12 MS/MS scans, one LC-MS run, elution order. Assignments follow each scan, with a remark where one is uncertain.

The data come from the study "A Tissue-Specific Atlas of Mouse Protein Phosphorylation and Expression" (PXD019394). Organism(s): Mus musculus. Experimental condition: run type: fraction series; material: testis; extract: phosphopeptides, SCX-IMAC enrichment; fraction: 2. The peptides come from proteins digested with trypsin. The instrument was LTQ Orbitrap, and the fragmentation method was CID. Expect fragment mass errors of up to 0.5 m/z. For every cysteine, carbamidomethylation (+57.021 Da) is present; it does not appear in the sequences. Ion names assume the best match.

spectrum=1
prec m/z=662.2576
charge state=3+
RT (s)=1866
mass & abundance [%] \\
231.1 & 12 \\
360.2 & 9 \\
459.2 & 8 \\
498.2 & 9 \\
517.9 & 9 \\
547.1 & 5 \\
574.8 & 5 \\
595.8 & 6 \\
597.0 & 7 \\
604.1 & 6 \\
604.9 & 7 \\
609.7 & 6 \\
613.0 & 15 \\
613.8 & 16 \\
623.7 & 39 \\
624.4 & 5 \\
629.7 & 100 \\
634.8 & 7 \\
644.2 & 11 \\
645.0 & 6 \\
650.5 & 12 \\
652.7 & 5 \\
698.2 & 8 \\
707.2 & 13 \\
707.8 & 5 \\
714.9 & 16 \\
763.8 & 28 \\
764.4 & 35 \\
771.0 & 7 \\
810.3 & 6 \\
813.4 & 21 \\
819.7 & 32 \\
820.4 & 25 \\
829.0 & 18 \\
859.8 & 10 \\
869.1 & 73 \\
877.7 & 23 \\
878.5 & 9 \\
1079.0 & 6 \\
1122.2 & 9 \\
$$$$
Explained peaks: 231.1 (b2) | 360.2 (b3) | 459.2 (b4) | 498.2 (y4) | 517.9 (y9++) | 574.8 (y11-H3PO4++) | 623.7 (y11++) | 629.7 (p-H3PO4+++) | 698.2 (y12-H2O++) | 707.2 (y12++) | 714.9 (y13-H3PO4++) | 763.8 (y13++) | 810.3 (y7) | 813.4 (y14++) | 829.0 (y15-H3PO4++) | 869.1 (y15-H2O++) | 877.7 (y15++)
Best candidate: TEEVLS(+79.97)PDGS(+79.97)PSKS(+79.97)PSK
Match probability: 65%
Competing matches: TEEVLS(+79.97)PDGS(+79.97)PSKSPS(+79.97)K (20%); another sequence or form (15%)
The peaks do not settle the modification site.

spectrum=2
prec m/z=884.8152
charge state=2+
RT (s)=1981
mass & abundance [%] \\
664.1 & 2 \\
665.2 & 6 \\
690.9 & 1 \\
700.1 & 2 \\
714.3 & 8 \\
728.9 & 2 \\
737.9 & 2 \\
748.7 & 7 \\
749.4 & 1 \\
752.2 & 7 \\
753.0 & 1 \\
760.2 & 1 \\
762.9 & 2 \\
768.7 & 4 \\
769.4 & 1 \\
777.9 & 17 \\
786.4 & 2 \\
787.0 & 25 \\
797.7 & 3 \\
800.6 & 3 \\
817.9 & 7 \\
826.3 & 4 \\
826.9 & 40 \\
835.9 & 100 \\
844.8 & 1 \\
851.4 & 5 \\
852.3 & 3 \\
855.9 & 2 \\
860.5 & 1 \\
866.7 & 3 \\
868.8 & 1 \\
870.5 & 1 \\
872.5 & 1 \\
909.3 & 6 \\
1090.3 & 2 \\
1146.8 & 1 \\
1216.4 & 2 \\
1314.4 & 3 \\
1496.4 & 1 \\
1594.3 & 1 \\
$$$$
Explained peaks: 665.2 (y11-H3PO4++) | 714.3 (y11++) | 835.9 (p-H3PO4++) | 909.3 (y7) | 1216.4 (y10-H3PO4) | 1314.4 (y10)
Best candidate: SSS(+79.97)LGS(+79.97)T(+79.97)PHEELER
Match probability: 35%
Competing matches: S(+79.97)SSLGS(+79.97)T(+79.97)PHEELER (35%); another sequence or form (30%)
The peaks do not settle the modification site.

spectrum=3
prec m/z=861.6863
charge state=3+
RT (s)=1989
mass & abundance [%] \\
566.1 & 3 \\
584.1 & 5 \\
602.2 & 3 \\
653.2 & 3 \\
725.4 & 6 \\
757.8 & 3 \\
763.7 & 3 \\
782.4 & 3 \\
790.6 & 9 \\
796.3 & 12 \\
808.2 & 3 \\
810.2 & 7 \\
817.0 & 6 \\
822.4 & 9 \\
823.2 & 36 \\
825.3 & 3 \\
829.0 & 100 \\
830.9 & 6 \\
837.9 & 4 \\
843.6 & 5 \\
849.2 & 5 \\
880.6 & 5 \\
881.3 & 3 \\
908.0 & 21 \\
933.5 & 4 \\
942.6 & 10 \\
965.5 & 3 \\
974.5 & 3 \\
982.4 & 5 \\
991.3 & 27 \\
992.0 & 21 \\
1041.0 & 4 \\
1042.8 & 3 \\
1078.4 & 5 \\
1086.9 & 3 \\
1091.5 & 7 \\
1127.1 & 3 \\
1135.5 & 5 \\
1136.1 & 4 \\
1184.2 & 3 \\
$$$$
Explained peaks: 602.2 (b6) | 725.4 (y7) | 829.0 (p-H3PO4+++) | 830.9 (y14++) | 908.0 (y16++) | 942.6 (y17-H3PO4++) | 991.3 (y17++) | 1041.0 (y18++) | 1091.5 (y19++) | 1127.1 (y20++) | 1135.5 (y21-H3PO4++)
Best candidate: SQDATVS(+79.97)PGSEQS(+79.97)EKS(+79.97)PGPIVSR
Match probability: 40%
Competing matches: SQDATVS(+79.97)PGSEQSEKS(+79.97)PGPIVS(+79.97)R (30%); SQDATVS(+79.97)PGS(+79.97)EQSEKS(+79.97)PGPIVSR (10%); another sequence or form (20%)
The peaks do not settle the modification site.

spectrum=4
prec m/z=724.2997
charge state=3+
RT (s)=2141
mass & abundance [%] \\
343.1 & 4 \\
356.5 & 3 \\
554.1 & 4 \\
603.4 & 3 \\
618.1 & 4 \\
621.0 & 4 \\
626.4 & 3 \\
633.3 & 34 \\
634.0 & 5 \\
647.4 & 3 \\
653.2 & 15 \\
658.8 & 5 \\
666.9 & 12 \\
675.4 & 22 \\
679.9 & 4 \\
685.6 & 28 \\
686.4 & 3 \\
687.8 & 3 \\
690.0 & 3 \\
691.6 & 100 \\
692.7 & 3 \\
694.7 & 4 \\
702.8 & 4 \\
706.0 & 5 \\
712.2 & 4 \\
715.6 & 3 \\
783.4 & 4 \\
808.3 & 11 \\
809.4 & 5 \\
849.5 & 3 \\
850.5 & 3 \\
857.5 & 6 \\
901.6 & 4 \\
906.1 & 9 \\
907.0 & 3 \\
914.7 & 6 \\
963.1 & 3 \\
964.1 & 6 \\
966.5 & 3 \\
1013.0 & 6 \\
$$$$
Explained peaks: 554.1 (b10-H3PO4++) | 633.3 (y11++) | 691.6 (p-H3PO4+++) | 706.0 (b5) | 712.2 (y6) | 808.3 (b7-H3PO4) | 809.4 (b7-H3PO4 iso1) | 906.1 (b7) | 907.0 (b7 iso1) | 1013.0 (b17++)
Best candidate: S(+79.97)RS(+79.97)SQSLPSDSS(+79.97)PQLQVK
Match probability: 20%
Competing matches: S(+79.97)RSS(+79.97)QSLPSDSS(+79.97)PQLQVK (15%); S(+79.97)RSSQS(+79.97)LPSDSS(+79.97)PQLQVK (10%); SRS(+79.97)S(+79.97)QSLPSDSS(+79.97)PQLQVK (5%); another sequence or form (50%)
The peaks do not settle the modification site.

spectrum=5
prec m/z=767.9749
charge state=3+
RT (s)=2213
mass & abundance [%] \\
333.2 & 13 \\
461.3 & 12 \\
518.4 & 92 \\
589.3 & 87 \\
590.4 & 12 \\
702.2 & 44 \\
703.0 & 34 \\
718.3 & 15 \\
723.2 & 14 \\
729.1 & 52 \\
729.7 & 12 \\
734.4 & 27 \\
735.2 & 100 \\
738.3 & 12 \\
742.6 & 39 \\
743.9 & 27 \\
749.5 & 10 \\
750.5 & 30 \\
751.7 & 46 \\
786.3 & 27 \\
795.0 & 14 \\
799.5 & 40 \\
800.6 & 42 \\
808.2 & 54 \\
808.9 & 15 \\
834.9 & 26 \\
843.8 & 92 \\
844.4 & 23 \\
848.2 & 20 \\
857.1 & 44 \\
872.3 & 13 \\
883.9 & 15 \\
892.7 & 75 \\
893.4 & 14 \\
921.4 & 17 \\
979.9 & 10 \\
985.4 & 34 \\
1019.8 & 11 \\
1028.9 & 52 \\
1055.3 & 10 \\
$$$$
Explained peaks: 333.2 (y3) | 461.3 (y4) | 518.4 (y5) | 589.3 (y6) | 590.4 (y6 iso1) | 702.2 (y7) | 735.2 (p-H3PO4+++) | 742.6 (y13++) | 751.7 (b12-H3PO4++) | 800.6 (b12++) | 808.2 (b13-H3PO4++) | 843.8 (b14-H3PO4++) | 848.2 (b13-H2O++) | 857.1 (b13++) | 872.3 (b15-H3PO4++) | 883.9 (b14-H2O++) | 892.7 (b14++) | 921.4 (b15++) | 979.9 (b17-H3PO4++) | 985.4 (b16++) | 1019.8 (b17-H2O++) | 1028.9 (b17++) | 1055.3 (b18-H2O++)
Best candidate: S(+79.97)RTS(+79.97)VQT(+79.97)EDDQLIAGQSAR
Match probability: 30%
Competing matches: S(+79.97)RT(+79.97)S(+79.97)VQTEDDQLIAGQSAR (20%); SRT(+79.97)S(+79.97)VQT(+79.97)EDDQLIAGQSAR (15%); S(+79.97)RT(+79.97)SVQT(+79.97)EDDQLIAGQSAR (15%); another sequence or form (20%)
The peaks do not settle the modification site.

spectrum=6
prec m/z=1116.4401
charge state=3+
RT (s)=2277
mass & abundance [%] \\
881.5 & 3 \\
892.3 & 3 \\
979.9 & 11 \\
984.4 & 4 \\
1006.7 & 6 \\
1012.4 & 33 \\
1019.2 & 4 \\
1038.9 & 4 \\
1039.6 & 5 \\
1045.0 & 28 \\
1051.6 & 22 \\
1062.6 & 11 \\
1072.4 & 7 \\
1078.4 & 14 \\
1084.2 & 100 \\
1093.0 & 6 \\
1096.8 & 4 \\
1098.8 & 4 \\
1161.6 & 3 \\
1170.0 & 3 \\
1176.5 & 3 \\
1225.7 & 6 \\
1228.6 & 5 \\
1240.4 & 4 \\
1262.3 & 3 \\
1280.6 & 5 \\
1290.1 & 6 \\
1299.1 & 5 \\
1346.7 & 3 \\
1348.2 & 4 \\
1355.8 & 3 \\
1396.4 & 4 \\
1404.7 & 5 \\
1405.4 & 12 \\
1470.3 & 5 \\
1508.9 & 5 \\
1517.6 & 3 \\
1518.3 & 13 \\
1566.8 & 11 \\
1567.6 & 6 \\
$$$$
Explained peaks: no assignments
Best candidate: no confident match

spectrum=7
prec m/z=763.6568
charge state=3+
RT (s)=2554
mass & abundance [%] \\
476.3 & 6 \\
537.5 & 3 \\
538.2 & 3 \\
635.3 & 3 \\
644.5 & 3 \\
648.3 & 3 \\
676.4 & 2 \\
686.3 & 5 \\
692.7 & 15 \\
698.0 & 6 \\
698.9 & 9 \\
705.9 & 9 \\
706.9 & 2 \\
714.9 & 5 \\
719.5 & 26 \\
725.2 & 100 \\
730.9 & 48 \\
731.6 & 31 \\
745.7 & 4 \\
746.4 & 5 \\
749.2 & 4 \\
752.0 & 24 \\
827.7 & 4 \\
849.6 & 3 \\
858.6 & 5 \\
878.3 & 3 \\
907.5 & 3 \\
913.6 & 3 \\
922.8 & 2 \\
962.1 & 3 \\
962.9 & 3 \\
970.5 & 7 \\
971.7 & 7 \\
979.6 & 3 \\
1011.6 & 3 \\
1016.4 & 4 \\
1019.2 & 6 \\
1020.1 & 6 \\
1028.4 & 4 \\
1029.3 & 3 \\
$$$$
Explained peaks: 476.3 (y4) | 635.3 (b5) | 644.5 (y11++) | 676.4 (y6) | 714.9 (b12-H3PO4++) | 730.9 (p-H3PO4+++) | 746.4 (y7-NH3) | 858.6 (b15-H3PO4++) | 878.3 (y8) | 907.5 (b15++) | 979.6 (b17-H3PO4++) | 1028.4 (b17++)
Best candidate: RT(+79.97)PSLS(+79.97)SLNS(+79.97)QDSSIEISK
Match probability: 25%
Competing matches: RT(+79.97)PSLSS(+79.97)LNS(+79.97)QDSSIEISK (25%); RTPS(+79.97)LS(+79.97)SLNS(+79.97)QDSSIEISK (15%); RTPS(+79.97)LSS(+79.97)LNS(+79.97)QDSSIEISK (15%); another sequence or form (20%)
The peaks do not settle the modification site.

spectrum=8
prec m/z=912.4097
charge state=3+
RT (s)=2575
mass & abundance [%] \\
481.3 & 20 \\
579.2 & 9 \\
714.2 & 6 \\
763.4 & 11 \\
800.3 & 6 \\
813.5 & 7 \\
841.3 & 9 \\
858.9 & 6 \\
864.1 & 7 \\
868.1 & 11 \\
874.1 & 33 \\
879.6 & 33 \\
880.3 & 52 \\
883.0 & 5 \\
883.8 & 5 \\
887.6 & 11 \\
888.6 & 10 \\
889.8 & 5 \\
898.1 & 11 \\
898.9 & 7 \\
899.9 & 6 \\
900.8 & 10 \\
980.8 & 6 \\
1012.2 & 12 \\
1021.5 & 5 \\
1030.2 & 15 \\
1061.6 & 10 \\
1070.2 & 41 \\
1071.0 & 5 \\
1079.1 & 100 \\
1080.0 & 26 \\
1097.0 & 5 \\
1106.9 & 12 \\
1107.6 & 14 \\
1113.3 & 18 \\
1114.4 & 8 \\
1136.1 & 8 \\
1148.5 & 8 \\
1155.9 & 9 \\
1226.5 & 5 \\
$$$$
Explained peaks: 481.3 (b5-H3PO4) | 579.2 (b5) | 800.3 (y14++) | 813.5 (b16-H3PO4++) | 841.3 (y15-NH3++ or y15-H2O++) | 880.3 (p-H3PO4+++) | 898.1 (y16++) | 1012.2 (y8) | 1030.2 (y18++ or y19-H3PO4++) | 1079.1 (y19++) | 1106.9 (b21-H3PO4++) | 1113.3 (y9) | 1114.4 (y9 iso1) | 1155.9 (b21++) | 1226.5 (y10)
Best candidate: LKGS(+79.97)LPPS(+79.97)PVSQGTLTSEEELT(+79.97)PK
Match probability: 45%
Competing matches: LKGS(+79.97)LPPSPVS(+79.97)QGTLTSEEELT(+79.97)PK (5%); LKGSLPPS(+79.97)PVS(+79.97)QGTLTSEEELT(+79.97)PK (5%); another sequence or form (45%)
The peaks do not settle the modification site.

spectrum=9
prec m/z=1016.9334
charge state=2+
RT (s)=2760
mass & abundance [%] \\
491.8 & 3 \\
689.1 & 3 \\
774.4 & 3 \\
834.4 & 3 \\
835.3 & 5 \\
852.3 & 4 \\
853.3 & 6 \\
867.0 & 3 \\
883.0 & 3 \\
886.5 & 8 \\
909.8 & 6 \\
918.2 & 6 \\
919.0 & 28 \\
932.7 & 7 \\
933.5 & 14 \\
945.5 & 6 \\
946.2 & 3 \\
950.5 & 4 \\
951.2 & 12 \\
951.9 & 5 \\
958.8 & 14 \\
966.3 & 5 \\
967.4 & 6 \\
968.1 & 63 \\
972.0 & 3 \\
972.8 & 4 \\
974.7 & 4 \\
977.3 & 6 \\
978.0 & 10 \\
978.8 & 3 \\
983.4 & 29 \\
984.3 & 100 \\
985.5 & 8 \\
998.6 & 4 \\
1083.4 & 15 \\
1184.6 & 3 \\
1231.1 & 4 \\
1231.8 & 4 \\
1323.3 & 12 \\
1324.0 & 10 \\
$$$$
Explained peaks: 774.4 (y6) | 852.3 (b8-H3PO4) | 867.0 (y15-H3PO4++) | 886.5 (y8-H3PO4) | 933.5 (b8-NH3) | 951.2 (b9-H3PO4) | 966.3 (y8-H2O) | 967.4 (y8-NH3) | 968.1 (p-H3PO4++) | 984.3 (y8) | 1083.4 (y9) | 1184.6 (y10)
Best candidate: SDS(+79.97)QAS(+79.97)LTVPLS(+79.97)PHVVR
Match probability: 30%
Competing matches: S(+79.97)DS(+79.97)QASLTVPLS(+79.97)PHVVR (30%); S(+79.97)DSQAS(+79.97)LTVPLS(+79.97)PHVVR (20%); another sequence or form (20%)
The peaks do not settle the modification site.

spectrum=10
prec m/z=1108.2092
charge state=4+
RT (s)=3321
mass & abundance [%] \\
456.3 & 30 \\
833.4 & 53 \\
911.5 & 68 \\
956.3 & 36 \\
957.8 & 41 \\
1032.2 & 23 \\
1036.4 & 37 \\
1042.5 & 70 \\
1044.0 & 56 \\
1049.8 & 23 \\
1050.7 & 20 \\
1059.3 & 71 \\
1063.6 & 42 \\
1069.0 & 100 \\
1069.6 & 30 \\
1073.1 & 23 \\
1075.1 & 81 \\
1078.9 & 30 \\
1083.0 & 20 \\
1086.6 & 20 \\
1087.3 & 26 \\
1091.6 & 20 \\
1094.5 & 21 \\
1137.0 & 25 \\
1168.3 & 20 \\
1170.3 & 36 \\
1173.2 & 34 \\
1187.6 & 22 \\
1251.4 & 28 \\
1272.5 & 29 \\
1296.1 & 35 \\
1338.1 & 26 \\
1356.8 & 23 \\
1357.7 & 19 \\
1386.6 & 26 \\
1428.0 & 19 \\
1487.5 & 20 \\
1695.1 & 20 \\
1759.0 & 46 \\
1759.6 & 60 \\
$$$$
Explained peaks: no assignments
Best candidate: no confident match

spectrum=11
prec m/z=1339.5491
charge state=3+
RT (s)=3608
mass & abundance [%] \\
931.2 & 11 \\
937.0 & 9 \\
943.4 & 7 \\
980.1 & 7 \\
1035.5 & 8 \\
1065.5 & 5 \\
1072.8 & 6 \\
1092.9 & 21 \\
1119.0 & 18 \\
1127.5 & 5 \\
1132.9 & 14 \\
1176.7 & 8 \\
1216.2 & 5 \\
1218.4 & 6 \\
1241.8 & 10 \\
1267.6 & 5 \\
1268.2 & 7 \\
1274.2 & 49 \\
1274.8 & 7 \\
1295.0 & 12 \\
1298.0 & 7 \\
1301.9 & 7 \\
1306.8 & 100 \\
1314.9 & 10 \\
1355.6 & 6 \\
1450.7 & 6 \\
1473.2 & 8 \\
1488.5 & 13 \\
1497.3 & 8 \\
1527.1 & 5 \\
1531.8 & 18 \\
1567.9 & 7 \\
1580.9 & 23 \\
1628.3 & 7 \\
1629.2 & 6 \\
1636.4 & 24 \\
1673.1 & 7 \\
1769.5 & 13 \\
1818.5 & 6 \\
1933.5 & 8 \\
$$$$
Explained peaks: 937.0 (y16++) | 943.4 (b10) | 1132.9 (y20-H2O++ or b22-H3PO4++) | 1176.7 (y21-H3PO4++) | 1298.0 (y22-H2O++) | 1473.2 (y25++ or b27++) | 1488.5 (y26-H3PO4++) | 1567.9 (b15) | 1580.9 (y27++) | 1636.4 (y14-H2O) | 1673.1 (y29++)
Best candidate: GPLLFSGALSEGQFYS(+79.97)PPESFAGS(+79.97)DNES(+79.97)DEEVTGKK
Match probability: 20%
Competing matches: GPLLFSGALSEGQFYS(+79.97)PPES(+79.97)FAGSDNES(+79.97)DEEVTGKK (15%); GPLLFSGALSEGQFYS(+79.97)PPES(+79.97)FAGS(+79.97)DNESDEEVTGKK (15%); GPLLFSGALSEGQFYS(+79.97)PPESFAGSDNES(+79.97)DEEVT(+79.97)GKK (10%); another sequence or form (40%)
The peaks do not settle the modification site.

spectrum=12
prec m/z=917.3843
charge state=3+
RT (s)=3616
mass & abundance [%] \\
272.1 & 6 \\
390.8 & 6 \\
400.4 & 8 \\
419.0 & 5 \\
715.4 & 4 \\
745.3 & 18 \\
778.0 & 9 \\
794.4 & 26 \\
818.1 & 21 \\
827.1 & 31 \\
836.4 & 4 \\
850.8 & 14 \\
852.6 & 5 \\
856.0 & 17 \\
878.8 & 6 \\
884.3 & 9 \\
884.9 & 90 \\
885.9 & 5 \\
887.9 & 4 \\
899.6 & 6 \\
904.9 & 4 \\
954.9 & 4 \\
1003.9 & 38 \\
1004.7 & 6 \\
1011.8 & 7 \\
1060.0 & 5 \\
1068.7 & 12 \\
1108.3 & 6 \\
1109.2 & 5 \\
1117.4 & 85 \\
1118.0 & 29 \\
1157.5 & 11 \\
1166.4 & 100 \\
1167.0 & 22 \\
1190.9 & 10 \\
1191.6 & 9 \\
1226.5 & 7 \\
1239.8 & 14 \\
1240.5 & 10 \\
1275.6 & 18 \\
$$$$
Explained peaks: 400.4 (y3) | 778.0 (y19+++) | 794.4 (y6) | 827.1 (y20+++ or y13++) | 850.8 (y21+++) | 856.0 (y14++) | 884.9 (p-H3PO4+++) | 954.9 (y16-H3PO4++) | 1003.9 (y16++) | 1011.8 (y17-H3PO4++) | 1117.4 (b19-H2O++ or y19-H3PO4++) | 1157.5 (y19-H2O++) | 1166.4 (y19++) | 1190.9 (b21-H3PO4++ or y20-H3PO4++) | 1226.5 (y21-H3PO4++) | 1275.6 (y21++)
Best candidate: SLAFPDLS(+79.97)EGSS(+79.97)TEDLFQS(+79.97)VKPR
Match probability: 30%
Competing matches: SLAFPDLS(+79.97)EGS(+79.97)STEDLFQS(+79.97)VKPR (25%); SLAFPDLS(+79.97)EGSST(+79.97)EDLFQS(+79.97)VKPR (10%); SLAFPDLSEGS(+79.97)S(+79.97)TEDLFQS(+79.97)VKPR (10%); another sequence or form (25%)
The peaks do not settle the modification site.